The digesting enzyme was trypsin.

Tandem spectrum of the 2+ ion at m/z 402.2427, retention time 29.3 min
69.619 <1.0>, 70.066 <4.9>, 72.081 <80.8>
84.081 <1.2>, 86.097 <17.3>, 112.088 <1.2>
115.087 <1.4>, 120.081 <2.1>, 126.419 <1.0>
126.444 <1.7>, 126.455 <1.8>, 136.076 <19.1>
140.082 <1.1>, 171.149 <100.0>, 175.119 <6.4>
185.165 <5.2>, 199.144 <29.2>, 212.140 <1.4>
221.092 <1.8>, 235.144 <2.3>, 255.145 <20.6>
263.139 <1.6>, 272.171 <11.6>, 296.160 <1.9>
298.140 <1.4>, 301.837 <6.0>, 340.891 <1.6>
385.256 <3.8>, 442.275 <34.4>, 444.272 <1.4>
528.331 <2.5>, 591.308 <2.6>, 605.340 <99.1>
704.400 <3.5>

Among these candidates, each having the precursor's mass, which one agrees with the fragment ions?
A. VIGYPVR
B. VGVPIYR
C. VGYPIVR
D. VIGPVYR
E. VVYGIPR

Candidate E: VVYGIPR.

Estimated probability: 0.99
Labelled peaks:
imm(P) 70.066
imm(V) 72.081
imm(L/I) 86.097
imm(R-NH3) 112.088
imm(Y) 136.076
a2 171.149
y1 175.119
b2 199.144
int(YG) 221.092
int(VY-CO) 235.144
y2-NH3 255.145
int(VY) 263.139
y2 272.171
y3 385.256
y4 442.275
y5 605.340